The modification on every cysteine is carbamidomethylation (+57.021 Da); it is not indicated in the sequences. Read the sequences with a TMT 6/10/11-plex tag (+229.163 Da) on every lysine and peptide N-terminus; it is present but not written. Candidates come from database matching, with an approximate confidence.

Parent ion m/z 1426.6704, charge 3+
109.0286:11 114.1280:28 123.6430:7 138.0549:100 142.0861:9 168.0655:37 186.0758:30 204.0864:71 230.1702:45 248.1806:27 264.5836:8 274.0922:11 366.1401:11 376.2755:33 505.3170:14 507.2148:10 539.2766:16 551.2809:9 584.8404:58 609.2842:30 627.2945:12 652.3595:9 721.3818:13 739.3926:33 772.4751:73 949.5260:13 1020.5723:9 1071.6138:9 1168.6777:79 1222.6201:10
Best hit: GHDLSPLASDILTNTS(ph)GS(ph)M(ox)DEGDDYLPPTTPAVEK
Posterior probability: 0.15
Not ruled out: GHDLSPLASDILT(ph)NTS(ph)GSM(ox)DEGDDYLPPTTPAVEK, probability 0.10; GHDLSPLASDILTNT(ph)S(ph)GSM(ox)DEGDDYLPPTTPAVEK, probability 0.10; GHDLSPLASDILTNT(ph)SGS(ph)M(ox)DEGDDYLPPTTPAVEK, probability 0.10
Measured neutral mass: 4276.989 Da
Peaks accounted for under the best match:
109.0286 11 unknown
114.1280 28 unknown
123.6430 7 unknown
138.0549 100 unknown
142.0861 9 unknown
168.0655 37 unknown
186.0758 30 unknown
204.0864 71 unknown
230.1702 45 tag ion
248.1806 27 unknown
264.5836 8 unknown
274.0922 11 unknown
366.1401 11 unknown
376.2755 33 y1
505.3170 14 y2
507.2148 10 unknown
539.2766 16 b3
551.2809 9 unknown
584.8404 58 y9^2
609.2842 30 unknown
627.2945 12 unknown
652.3595 9 b4
721.3818 13 b5-18
739.3926 33 b5
772.4751 73 y5
949.5260 13 b7
1020.5723 9 b8
1071.6138 9 y8
1168.6777 79 y9
1222.6201 10 b10

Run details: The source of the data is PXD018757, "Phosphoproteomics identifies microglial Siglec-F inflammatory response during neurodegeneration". Sample origin: Mus musculus. Digestion: trypsin. MS/MS fragmentation: HCD.